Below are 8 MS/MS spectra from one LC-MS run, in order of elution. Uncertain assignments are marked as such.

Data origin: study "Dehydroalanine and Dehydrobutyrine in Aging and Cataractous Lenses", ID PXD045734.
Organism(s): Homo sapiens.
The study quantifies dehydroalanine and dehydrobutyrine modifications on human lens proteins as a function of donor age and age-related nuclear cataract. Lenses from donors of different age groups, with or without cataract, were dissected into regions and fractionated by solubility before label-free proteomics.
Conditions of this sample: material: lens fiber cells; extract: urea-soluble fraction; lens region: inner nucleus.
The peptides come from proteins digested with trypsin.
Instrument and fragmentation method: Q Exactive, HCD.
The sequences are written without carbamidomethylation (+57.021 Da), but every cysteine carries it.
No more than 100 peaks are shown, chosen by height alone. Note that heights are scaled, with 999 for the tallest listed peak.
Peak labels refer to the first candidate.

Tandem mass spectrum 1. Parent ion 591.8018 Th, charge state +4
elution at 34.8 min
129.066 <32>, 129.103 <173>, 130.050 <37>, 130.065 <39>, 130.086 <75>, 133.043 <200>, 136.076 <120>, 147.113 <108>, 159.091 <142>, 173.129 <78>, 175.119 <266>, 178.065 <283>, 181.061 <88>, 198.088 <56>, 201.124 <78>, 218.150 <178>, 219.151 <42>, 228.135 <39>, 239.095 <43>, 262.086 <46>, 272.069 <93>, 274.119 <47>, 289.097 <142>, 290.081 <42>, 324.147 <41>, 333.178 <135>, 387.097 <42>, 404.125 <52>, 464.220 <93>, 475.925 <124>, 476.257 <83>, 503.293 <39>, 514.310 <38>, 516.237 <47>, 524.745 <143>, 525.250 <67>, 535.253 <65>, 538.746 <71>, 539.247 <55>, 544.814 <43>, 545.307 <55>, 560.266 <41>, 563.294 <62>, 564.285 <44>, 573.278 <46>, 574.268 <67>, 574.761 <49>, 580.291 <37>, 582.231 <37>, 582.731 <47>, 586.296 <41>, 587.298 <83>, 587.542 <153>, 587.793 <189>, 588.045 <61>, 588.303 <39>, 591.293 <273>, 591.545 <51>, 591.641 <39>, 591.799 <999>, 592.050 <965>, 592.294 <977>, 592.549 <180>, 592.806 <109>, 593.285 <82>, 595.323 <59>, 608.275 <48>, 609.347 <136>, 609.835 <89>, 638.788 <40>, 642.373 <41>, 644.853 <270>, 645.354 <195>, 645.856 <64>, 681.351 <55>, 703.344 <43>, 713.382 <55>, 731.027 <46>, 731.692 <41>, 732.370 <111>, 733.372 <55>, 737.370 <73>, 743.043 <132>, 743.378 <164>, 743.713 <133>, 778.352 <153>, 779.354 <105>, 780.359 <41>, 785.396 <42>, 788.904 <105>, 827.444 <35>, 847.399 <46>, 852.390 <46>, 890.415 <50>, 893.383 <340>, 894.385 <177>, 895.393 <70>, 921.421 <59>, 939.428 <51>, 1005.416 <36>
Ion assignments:
immonium W: 159.091
y1: 175.119
b2: 324.147
y12^3+: 475.925
y12^3+ 13C: 476.257
y4-NH3: 514.310
b8^2+: 538.746
b8^2+ 13C: 539.247
y9^2+: 544.814
b9^2+: 574.268
p-H2O^4+: 587.298
p-NH3^4+: 587.542
p-NH3^4+ 13C: 587.793
p-NH3^4+ 13C2: 588.045
p^4+: 591.799
p^4+ 13C: 592.050
b10^2+: 638.788
y5-NH3: 642.373
y11^2+: 644.853
y11^2+ 13C: 645.354
y11^2+ 13C2: 645.856
y12^2+: 713.382
y18^3+: 743.043
y18^3+ 13C: 743.378
y18^3+ 13C2: 743.713
b5-NH3: 778.352
b5-NH3 13C: 779.354
b5-NH3 13C2: 780.359
b6: 852.390
b7-H2O: 921.421
b7: 939.428
Top hit: HWREWGSHAQ(deam)TSQIQSIRR
Confidence: fair, 75%
Other contenders: HWREWGSHAQTSQ(deam)IQSIRR (speculative, 10%); HWREWGSHAQTSQIQ(deam)SIRR (speculative, 10%)

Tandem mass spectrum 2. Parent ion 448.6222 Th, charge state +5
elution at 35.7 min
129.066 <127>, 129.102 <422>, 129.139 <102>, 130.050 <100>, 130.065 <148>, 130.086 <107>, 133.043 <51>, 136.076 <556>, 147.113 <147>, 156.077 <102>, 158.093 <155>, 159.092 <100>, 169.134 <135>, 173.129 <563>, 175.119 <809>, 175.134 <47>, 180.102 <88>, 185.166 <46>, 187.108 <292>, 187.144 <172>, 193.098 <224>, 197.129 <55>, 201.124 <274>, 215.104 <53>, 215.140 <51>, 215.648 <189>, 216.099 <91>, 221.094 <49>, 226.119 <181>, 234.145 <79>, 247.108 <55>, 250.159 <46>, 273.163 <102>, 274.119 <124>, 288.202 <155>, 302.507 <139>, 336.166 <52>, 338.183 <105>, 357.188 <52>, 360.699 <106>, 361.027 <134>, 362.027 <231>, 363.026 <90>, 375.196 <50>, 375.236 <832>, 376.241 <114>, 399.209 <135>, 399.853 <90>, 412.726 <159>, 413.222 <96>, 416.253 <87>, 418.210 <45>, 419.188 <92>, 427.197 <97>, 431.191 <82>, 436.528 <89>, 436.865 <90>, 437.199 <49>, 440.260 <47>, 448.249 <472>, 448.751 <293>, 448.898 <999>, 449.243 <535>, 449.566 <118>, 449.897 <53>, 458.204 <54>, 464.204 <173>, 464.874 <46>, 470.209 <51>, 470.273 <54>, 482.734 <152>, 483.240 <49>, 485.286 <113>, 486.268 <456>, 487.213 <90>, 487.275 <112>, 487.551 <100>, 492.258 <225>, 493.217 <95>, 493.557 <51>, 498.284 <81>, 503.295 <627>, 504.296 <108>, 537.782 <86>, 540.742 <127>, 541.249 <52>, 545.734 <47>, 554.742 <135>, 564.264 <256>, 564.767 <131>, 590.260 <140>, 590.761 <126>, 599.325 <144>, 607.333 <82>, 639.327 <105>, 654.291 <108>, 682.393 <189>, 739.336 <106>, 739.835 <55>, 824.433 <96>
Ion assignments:
y1-NH3: 158.093
immonium W: 159.092
y1: 175.119
y2: 288.202
y3: 375.236
y3 13C: 376.241
b10^3+: 436.528
b10^3+ 13C: 436.865
b10^3+ 13C2: 437.199
b11^3+: 470.209
y4-H2O: 485.286
y4-NH3: 486.268
y4-NH3 13C: 487.275
y4: 503.295
y4 13C: 504.296
b8-H2O^2+: 545.734
b8^2+: 554.742
b9^2+: 590.260
b9^2+ 13C: 590.761
b10^2+: 654.291
Top hit: HWREW(diox)GSHAQTSQIQSIR
Confidence: tentative, 40%
Other contenders: HW(diox)REWGSHAQTSQIQSIR (tentative, 40%)

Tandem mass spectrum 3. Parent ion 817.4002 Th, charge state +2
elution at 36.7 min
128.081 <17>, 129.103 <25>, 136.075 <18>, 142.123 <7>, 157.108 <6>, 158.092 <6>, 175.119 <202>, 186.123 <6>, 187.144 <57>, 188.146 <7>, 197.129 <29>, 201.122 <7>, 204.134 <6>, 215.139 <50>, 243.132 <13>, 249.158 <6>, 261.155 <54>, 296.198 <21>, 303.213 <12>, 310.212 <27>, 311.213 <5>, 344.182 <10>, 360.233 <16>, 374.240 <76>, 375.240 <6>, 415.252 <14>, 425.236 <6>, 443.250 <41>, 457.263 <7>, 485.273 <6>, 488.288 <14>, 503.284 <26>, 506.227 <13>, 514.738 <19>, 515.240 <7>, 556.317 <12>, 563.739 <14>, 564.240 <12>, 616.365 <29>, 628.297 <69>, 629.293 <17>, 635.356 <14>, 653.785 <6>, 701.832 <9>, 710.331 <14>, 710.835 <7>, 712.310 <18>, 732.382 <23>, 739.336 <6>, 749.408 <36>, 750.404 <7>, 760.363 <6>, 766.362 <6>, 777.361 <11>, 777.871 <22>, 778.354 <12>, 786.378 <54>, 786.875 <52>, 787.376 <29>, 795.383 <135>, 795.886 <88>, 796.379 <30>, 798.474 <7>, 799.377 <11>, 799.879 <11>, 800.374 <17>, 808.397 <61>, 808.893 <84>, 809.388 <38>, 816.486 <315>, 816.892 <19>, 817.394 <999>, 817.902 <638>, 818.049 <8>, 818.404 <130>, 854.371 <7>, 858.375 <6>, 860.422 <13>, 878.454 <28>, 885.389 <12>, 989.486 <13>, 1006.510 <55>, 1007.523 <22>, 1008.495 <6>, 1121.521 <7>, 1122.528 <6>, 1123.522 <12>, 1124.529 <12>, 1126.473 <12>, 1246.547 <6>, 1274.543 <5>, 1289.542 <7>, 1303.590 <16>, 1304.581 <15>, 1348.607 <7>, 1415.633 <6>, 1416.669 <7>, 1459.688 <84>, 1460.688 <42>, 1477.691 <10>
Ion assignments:
immonium Y: 136.075
y1-H2O: 157.108
y1-NH3: 158.092
y1: 175.119
internal GK: 186.123
a2: 187.144
a2 13C: 188.146
b2-H2O: 197.129
b2: 215.139
y2: 303.213
b3-H2O: 310.212
b3-H2O 13C: 311.213
y3: 360.233
y4: 488.288
y9-NH3^2+: 563.739
y9-NH3^2+ 13C: 564.240
b5: 628.297
y5: 635.356
y10^2+: 653.785
y11-NH3^2+: 701.832
y11^2+: 710.331
y11^2+ 13C: 710.835
y6-NH3: 732.382
b6-NH3: 739.336
y6: 749.408
y6 13C: 750.404
p-H2O^2+: 808.397
p-NH3^2+: 808.893
p-NH3^2+ 13C: 809.388
p^2+: 817.394
p^2+ 13C: 817.902
p^2+ 13C2: 818.404
y7-H2O: 860.422
y7: 878.454
b7: 885.389
y8-NH3: 989.486
y8: 1006.510
y9-NH3: 1126.473
b10: 1274.543
y10-NH3: 1289.542
b12: 1459.688
b12 13C: 1460.688
Top hit: ITIYDQENFQGKR and a sodium ion in place of a proton (+21.982 Da), position not fixed by the fragments
Confidence: good, 90%
Other contenders: none in contention

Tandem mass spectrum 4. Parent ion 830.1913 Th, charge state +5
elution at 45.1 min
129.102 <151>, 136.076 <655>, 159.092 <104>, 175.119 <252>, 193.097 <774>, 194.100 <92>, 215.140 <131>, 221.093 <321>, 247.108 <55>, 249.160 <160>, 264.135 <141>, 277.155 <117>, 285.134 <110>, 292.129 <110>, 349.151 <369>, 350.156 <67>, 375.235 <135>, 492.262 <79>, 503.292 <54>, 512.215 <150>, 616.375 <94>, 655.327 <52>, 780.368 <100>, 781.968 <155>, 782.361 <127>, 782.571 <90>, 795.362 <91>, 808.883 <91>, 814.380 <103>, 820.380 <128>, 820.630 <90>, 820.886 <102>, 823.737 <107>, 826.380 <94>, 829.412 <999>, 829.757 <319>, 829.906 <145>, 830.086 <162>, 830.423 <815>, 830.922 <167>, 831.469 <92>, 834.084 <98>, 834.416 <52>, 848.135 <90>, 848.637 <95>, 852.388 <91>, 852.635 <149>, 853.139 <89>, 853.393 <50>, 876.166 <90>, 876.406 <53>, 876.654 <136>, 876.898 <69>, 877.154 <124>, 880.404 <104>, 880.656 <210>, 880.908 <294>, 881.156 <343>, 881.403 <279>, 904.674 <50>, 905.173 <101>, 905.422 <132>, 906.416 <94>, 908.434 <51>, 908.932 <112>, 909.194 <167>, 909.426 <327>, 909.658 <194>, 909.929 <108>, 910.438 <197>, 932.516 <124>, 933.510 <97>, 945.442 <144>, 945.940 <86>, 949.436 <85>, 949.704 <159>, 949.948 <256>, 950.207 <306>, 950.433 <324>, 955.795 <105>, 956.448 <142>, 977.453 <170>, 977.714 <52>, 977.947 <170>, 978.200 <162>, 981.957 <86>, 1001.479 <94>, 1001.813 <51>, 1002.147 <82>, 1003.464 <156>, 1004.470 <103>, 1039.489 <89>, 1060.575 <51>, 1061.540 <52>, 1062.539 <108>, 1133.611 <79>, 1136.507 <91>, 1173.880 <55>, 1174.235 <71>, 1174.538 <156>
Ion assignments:
immonium Y: 136.076
immonium W: 159.092
y1: 175.119
a2: 193.097
a2 13C: 194.100
b2: 221.093
b3: 349.151
b3 13C: 350.156
y3: 375.235
y4: 503.292
b4: 512.215
y5: 616.375
y8: 932.516
y9: 1060.575
Top hit: GYQYILECDHHGGDYKHW(kyn)REWGSHAQTSQIQSIR
Confidence: speculative, 15%
Other contenders: GYQYILECDHHGGDYKHWREW(kyn)GSHAQTSQIQSIR (speculative, 15%)

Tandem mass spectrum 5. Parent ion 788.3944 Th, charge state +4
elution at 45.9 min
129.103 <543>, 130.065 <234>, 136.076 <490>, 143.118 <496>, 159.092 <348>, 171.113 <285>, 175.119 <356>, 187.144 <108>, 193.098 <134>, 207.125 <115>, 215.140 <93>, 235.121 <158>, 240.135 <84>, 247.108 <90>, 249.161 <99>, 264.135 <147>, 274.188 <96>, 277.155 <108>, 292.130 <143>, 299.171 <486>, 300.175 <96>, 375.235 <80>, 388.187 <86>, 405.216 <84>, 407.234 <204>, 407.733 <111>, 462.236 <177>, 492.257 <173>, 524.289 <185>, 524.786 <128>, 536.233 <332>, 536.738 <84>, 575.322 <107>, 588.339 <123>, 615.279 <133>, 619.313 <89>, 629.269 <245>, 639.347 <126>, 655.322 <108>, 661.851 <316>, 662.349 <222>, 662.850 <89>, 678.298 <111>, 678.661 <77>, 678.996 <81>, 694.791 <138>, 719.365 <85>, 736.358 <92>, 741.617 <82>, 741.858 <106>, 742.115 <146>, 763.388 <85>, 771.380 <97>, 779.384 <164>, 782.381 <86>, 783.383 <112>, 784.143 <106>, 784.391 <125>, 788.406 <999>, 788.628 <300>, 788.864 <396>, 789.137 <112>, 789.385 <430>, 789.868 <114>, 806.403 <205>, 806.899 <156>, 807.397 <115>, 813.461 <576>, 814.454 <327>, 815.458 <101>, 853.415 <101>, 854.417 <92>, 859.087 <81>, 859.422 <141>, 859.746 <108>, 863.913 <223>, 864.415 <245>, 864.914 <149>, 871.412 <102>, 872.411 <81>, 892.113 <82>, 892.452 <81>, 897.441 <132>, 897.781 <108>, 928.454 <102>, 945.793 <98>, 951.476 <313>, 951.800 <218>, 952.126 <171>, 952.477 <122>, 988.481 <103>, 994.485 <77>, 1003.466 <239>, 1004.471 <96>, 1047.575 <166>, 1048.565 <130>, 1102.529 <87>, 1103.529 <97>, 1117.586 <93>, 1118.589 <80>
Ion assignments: nothing assigned
Top hit: none found

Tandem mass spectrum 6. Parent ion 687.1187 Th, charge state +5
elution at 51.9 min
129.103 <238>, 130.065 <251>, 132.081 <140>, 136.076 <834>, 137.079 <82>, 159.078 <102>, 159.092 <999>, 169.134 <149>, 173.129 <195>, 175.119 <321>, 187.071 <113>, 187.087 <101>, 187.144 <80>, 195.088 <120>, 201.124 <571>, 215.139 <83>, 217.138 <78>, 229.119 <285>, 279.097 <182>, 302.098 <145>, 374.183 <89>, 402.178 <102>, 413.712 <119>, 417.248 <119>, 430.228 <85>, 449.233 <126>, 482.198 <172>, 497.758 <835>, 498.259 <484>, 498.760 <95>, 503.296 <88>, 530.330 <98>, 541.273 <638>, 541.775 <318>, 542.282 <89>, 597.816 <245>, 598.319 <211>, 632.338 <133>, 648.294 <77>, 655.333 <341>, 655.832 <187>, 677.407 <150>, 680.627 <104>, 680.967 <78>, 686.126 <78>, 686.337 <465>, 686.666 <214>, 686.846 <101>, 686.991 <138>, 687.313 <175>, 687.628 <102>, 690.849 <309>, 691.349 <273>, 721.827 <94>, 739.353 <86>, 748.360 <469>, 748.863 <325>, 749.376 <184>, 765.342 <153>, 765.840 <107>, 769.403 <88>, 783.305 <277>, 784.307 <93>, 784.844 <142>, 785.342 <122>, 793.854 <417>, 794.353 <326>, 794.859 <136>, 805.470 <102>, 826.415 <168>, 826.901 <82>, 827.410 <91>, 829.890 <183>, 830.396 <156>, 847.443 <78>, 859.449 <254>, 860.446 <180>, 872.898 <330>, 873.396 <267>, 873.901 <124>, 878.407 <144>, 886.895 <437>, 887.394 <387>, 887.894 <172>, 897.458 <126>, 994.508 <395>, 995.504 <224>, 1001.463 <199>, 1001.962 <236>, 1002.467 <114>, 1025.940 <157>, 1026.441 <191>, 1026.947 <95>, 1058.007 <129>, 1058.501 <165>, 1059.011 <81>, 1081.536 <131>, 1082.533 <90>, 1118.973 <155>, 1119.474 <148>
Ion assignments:
immonium Y: 136.076
immonium Y 13C: 137.079
internal SA: 159.078
immonium W: 159.092
internal LS-CO: 173.129
y1: 175.119
internal GE: 187.071
b2: 195.088
internal LS: 201.124
internal N(deam)L: 229.119
internal YD: 279.097
internal DAD: 302.098
y7^2+: 413.712
y8^2+: 449.233
b5: 482.198
y9^2+: 497.758
y9^2+ 13C: 498.259
y9^2+ 13C2: 498.760
y4: 503.296
y10^2+: 541.273
y10^2+ 13C: 541.775
y11^2+: 597.816
y11^2+ 13C: 598.319
y5: 632.338
b11^2+: 648.294
y12^2+: 655.333
y12^2+ 13C: 655.832
y13^2+: 690.849
y13^2+ 13C: 691.349
b12^2+: 721.827
y14-H2O^2+: 739.353
y14^2+: 748.360
y14^2+ 13C: 748.863
b13^2+: 765.342
b13^2+ 13C: 765.840
y6: 769.403
b7: 783.305
b7 13C: 784.307
b14-H2O^2+: 784.844
b14-H2O^2+ 13C: 785.342
b14^2+: 793.854
b14^2+ 13C: 794.353
b14^2+ 13C2: 794.859
y7: 826.415
y7 13C: 827.410
y15^2+: 829.890
y15^2+ 13C: 830.396
b15^2+: 886.895
b15^2+ 13C: 887.394
b15^2+ 13C2: 887.894
y8: 897.458
y9: 994.508
y9 13C: 995.504
b17^2+: 1025.940
b17^2+ 13C: 1026.441
b17^2+ 13C2: 1026.947
y10: 1081.536
y10 13C: 1082.533
b19^2+: 1118.973
b19^2+ 13C: 1119.474
Top hit: HGESAWN(deam)LENRFSGWYDADLSPAGHEEAKR with an M+1 precursor
Confidence: good, 90%
Other contenders: none in contention
Molecular formula: C150H212N44O50 | Calculated monoisotopic mass: 3429.5399 Da | Explained intensity: 71% | Order not shown by the fragments: H1-G2, E3-A5, W6-N7, L8-R11, E27-K29

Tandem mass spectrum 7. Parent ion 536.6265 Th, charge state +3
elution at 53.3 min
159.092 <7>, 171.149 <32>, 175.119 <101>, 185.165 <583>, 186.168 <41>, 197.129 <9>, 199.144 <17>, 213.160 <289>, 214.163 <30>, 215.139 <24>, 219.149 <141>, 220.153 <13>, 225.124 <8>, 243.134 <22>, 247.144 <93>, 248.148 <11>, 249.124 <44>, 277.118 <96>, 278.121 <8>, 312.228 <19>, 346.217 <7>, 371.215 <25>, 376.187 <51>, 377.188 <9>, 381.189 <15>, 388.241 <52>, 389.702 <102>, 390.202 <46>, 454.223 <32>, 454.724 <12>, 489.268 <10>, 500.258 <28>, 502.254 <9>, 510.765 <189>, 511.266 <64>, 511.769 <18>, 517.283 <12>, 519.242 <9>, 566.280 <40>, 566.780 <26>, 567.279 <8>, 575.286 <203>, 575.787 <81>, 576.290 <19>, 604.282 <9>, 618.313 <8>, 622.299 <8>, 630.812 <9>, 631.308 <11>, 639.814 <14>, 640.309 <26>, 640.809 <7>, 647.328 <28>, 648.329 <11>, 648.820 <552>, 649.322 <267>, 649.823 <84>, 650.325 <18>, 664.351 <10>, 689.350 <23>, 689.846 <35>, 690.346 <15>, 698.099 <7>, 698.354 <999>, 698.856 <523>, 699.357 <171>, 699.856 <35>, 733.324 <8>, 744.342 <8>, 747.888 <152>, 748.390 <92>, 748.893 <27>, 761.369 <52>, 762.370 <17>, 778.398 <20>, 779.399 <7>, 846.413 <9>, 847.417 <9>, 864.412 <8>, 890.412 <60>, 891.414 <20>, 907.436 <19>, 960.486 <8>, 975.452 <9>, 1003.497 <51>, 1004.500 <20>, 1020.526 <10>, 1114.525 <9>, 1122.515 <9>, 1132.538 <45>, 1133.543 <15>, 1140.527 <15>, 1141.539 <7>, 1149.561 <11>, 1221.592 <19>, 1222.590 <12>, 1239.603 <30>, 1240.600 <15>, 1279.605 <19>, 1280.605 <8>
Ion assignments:
internal VV-CO: 171.149
y1: 175.119
a2: 185.165
a2 13C: 186.168
internal VV: 199.144
b2: 213.160
b2 13C: 214.163
internal EL-CO: 215.139
internal VF-CO: 219.149
internal VF-CO 13C: 220.153
internal EL-H2O: 225.124
internal EL: 243.134
internal VF: 247.144
internal VF 13C: 248.148
internal FE-CO: 249.124
internal FE: 277.118
internal FE 13C: 278.121
b3: 312.228
y3-NH3: 371.215
internal VFE: 376.187
internal VFE 13C: 377.188
y6-NH3^2+: 381.189
y3: 388.241
y6^2+: 389.702
internal FEL: 390.202
y7^2+: 454.223
y7^2+ 13C: 454.724
internal VFEL: 489.268
y4-NH3: 500.258
y8-NH3^2+: 502.254
y8^2+: 510.765
y8^2+ 13C: 511.266
y8^2+ 13C2: 511.769
y4: 517.283
internal FELE: 519.242
y9-H2O^2+: 566.280
y9-H2O^2+ 13C: 566.780
y9-H2O^2+ 13C2: 567.279
y9^2+: 575.286
y9^2+ 13C: 575.787
y9^2+ 13C2: 576.290
y10-H2O^2+: 639.814
y10-NH3^2+: 640.309
y10-NH3^2+ 13C: 640.809
y5-NH3: 647.328
y5-NH3 13C: 648.329
y10^2+: 648.820
y10^2+ 13C: 649.322
y10^2+ 13C2: 649.823
y10^2+ 13C3: 650.325
y5: 664.351
y11-H2O^2+: 689.350
y11-NH3^2+: 689.846
y11-NH3^2+ 13C: 690.346
y11^2+: 698.354
y11^2+ 13C: 698.856
y11^2+ 13C2: 699.357
y11^2+ 13C3: 699.856
y12^2+: 747.888
y12^2+ 13C: 748.390
y12^2+ 13C2: 748.893
y6-NH3: 761.369
y6-NH3 13C: 762.370
y6: 778.398
y6 13C: 779.399
y7-NH3: 890.412
y7-NH3 13C: 891.414
y7: 907.436
y8-NH3: 1003.497
y8-NH3 13C: 1004.500
y8: 1020.526
y9-NH3: 1132.538
y9-NH3 13C: 1133.543
y9: 1149.561
y10-NH3: 1279.605
y10-NH3 13C: 1280.605
Top hit: LVVFELENFQ(deam)GRR
Confidence: firm, 99%
Other contenders: none in contention
Molecular formula: C73H114N20O21 | Calculated monoisotopic mass: 1606.8467 Da | Explained intensity: 96% | Order not shown by the fragments: G11-R12

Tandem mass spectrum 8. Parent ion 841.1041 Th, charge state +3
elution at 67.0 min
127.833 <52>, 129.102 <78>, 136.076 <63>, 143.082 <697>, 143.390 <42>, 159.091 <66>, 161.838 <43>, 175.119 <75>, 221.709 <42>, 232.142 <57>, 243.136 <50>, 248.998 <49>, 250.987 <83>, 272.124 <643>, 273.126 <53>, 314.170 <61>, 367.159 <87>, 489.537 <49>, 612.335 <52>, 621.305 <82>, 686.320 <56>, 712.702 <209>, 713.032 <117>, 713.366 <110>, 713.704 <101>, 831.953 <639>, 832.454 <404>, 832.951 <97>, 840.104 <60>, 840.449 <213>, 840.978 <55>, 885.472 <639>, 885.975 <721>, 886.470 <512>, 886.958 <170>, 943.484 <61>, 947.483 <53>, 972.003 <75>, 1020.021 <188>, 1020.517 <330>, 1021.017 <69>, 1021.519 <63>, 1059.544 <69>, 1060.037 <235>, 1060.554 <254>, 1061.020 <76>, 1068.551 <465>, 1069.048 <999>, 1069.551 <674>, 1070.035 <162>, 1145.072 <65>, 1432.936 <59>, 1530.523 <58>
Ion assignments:
immonium Y: 136.076
b2: 143.082
y1: 175.119
y2: 232.142
internal EL: 243.136
b3: 272.124
b3 13C: 273.126
internal AEL: 314.170
b16^2+: 885.472
b16^2+ 13C: 885.975
b16^2+ 13C2: 886.470
y17^2+: 1020.021
y17^2+ 13C: 1020.517
y17^2+ 13C2: 1021.017
y17^2+ 13C3: 1021.519
y18-H2O^2+: 1059.544
y18-NH3^2+: 1060.037
y18^2+: 1068.551
y18^2+ 13C: 1069.048
y18^2+ 13C2: 1069.551
b20^2+: 1145.072
Top hit: AAELPPGNYRLVVFELEN(deam)FQGR with an M+1 precursor
Confidence: tentative, 40%
Other contenders: AAELPPGNYRLVVFELENFQ(deam)GR with an M+1 precursor (speculative, 20%); AAELPPGNYRLVVFELEN(deam)FQ(deam)GR (speculative, 10%); AAELPPGN(deam)YRLVVFELENFQ(deam)GR (speculative, 10%)